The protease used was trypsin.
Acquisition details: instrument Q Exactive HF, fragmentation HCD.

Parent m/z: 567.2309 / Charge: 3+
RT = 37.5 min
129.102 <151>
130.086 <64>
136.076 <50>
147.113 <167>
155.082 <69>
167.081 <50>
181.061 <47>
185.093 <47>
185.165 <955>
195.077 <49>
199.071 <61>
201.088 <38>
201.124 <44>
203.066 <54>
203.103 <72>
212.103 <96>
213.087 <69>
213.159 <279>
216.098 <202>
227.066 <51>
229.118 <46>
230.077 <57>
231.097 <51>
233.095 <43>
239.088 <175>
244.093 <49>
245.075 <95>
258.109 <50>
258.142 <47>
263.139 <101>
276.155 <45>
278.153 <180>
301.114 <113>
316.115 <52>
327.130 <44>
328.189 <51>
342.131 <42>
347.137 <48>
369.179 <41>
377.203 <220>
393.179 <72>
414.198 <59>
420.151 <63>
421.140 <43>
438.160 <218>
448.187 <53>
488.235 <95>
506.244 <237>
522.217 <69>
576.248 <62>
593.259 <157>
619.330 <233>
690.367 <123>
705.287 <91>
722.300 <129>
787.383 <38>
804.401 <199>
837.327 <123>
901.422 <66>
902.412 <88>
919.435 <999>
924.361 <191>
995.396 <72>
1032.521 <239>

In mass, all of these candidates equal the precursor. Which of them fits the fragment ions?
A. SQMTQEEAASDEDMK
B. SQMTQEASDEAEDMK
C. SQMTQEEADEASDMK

Chosen: B (SQMTQEASDEAEDMK). Matching b and y ions: 10 for A, 14 for B and 9 for C.

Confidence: 0.99
Assigned peaks: 147.113 = y(1)+, 278.153 = y(2)+, 393.179 = y(3)+, 522.217 = y(4)+, 593.259 = y(5)+, 722.300 = y(6)+, 837.327 = y(7)+, 924.361 = y(8)+, 995.396 = y(9)+, 216.098 = b(2)+, 347.137 = b(3)+, 448.187 = b(4)+, 576.248 = b(5)+, 705.287 = b(6)+, 129.102 = y(1)-H2O+, 130.086 = y(1)-NH3+, 199.071 = b(2)-NH3+, 316.115 = internal-DEA
Probable co-eluting peptide: VLDNAIETEK, charge 2, m/z 566.30; its peaks: 213.159 = b(2)+, 276.155 = y(2)+, 328.189 = b(3)+, 377.203 = y(3)+, 506.244 = y(4)+, 619.330 = y(5)+, 690.367 = y(6)+, 919.435 = y(8)+, 1032.521 = y(9)+